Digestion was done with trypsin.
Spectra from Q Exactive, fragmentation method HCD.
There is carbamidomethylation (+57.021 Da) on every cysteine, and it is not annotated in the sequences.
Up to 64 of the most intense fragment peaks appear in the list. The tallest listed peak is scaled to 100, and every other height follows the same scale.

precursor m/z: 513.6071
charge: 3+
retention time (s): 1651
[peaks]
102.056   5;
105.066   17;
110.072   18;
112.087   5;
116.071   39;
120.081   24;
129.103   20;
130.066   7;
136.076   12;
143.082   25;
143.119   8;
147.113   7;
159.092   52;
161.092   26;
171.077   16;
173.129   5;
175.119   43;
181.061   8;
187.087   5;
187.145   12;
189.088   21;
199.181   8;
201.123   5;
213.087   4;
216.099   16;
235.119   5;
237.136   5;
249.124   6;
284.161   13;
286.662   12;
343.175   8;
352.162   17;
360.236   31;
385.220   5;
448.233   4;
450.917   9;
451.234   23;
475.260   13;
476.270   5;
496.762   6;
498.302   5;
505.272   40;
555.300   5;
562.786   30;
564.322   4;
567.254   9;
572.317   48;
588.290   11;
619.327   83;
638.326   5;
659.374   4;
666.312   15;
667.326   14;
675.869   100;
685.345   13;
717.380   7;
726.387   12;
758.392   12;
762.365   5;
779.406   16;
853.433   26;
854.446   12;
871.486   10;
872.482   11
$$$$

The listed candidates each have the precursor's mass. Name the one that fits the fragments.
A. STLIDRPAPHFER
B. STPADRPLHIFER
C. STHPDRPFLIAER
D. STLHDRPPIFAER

STLIDRPAPHFER, listed as A. b and y ions with a match: 13 for A, 6 for B, 4 for C and 5 for D.

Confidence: 0.99
Identified fragments: immonium E = 102.056, immonium H = 110.072, immonium R-NH3 = 112.087, immonium F = 120.081, a2 = 161.092, b2-H2O = 171.077, y1 = 175.119, b2 = 189.088, internal PH = 235.119, b3-H2O = 284.161, y5++ = 343.175, internal IDR = 385.220, y11+++ = 450.917, y3 = 451.234, b9++ = 476.270, y8-NH3++ = 496.762, internal LIDR = 498.302, y8++ = 505.272, y9++ = 562.786, y4 = 588.290, y10++ = 619.327, y5-H2O = 667.326, y11++ = 675.869, y5 = 685.345, y12++ = 726.387, y7 = 853.433